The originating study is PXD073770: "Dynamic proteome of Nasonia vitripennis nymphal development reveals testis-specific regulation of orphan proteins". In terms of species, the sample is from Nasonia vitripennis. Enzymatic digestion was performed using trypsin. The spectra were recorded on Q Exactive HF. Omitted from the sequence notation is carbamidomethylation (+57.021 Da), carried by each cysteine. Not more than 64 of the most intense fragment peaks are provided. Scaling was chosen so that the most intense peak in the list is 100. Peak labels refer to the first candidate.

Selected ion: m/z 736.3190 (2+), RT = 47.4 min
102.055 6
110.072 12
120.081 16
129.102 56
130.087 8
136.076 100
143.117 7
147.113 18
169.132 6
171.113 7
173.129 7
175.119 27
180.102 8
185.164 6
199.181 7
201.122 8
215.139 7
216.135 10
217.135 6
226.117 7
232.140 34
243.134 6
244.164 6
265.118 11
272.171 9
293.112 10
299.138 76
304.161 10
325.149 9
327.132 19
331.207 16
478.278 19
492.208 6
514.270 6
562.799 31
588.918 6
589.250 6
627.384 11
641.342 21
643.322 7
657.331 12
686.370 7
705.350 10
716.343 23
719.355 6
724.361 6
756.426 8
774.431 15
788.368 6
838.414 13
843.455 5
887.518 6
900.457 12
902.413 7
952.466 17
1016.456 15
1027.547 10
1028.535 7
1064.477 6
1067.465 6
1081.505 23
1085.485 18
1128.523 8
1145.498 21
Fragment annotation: 175.119 [y(1) +R]; 232.140 [y(2) +G]; 331.207 [y(3) +V]; 478.278 [y(4) +F]; 641.342 [y(5) +Y]; 788.368 [y(6) +M(ox)]; 902.413 [y(7) +N]; 1016.456 [y(8) +N]; 1145.498 [y(9) +E]; 327.132 [b(2) +YY]; 838.414 [y(7)-CH4SO]; 1081.505 [y(9)-CH4SO]; 299.138 [a(2)]; 265.118 [internal-YE-CO]; 293.112 [internal-YE]; 304.161 [internal-FVG]; 102.055 [imm(E)]; 120.081 [imm(F)]; 136.076 [imm(Y)]
Peptide candidates:
* YYENNM(ox)YFVGR (99%)
Chemical formula: C67H90N16O20S; Theoretical neutral mass: 1470.6238 Da; Precursor mass error: -0.2 ppm; Explained intensity: 49%; Protein: NADH dehydrogenase [ubiquinone] 1 alpha subcomplex subunit 12 (100116389, A0A7M6UM67); Protein positions: 51-61; Protein's organism: Nasonia vitripennis; Residues whose order the peaks leave open: none
Likely also present: EADGQLRDAEPPSSEPEIIR, 3+, precursor 737.03. Ions: 627.384 [y(5)]; 756.426 [y(6)]; 843.455 [y(7)]; 1085.485 [b(10)]